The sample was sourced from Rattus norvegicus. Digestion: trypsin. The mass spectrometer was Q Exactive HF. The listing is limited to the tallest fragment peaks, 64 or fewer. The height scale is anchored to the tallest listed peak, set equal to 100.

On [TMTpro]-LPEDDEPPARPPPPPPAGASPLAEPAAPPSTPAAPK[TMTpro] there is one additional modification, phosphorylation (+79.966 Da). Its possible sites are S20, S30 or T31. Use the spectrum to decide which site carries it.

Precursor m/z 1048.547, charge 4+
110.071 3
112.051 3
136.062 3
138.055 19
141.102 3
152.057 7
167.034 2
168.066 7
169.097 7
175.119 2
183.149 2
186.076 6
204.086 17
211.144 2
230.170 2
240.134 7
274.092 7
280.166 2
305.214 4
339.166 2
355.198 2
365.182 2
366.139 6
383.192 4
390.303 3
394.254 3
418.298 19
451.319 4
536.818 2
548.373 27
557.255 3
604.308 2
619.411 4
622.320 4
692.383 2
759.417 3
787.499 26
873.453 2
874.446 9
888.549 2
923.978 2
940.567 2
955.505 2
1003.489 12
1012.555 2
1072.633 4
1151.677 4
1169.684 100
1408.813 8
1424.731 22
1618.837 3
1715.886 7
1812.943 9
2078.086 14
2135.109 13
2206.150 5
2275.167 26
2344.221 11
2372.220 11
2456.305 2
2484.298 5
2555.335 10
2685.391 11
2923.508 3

Site assignment: S20 ([TMTpro]-LPEDDEPPARPPPPPPAGAS[Phospho]PLAEPAAPPSTPAAPK[TMTpro]). Checked against y8 at 1072.633, y9 at 1169.684 and y12 at 1408.813: S20 fits, no fit for S30. y8 at 1072.633, y9 at 1169.684 and y12 at 1408.813 can be matched with the modification on S20, but not with it on T31.

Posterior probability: 99%
Peak labels: PA-CO internal at 141.10; PA internal at 169.10; PL-CO internal at 183.15; PL internal at 211.14; PAA internal at 240.13; cleaved tag at 305.21; PPST internal at 383.19; a1 at 390.30; y5 2+ at 394.25; b1 at 418.30; y1 at 451.32; y8 2+ at 536.82; y2 at 548.37; y3 at 619.41; b4 at 759.42; y5 at 787.50; b5 at 874.45; y6 at 888.55; b15 2+ at 955.51; b6 at 1003.49; y8 at 1072.63; y9-H2O at 1151.68; y9 at 1169.68; y12 at 1408.81; b10 at 1424.73; b12 at 1618.84; b13 at 1715.89; b14 at 1812.94; b17 at 2078.09; b18 at 2135.11; b19 at 2206.15; b20-H3PO4 at 2275.17; b21-H3PO4 at 2372.22; y24-H2O at 2555.34; b24-H3PO4 at 2685.39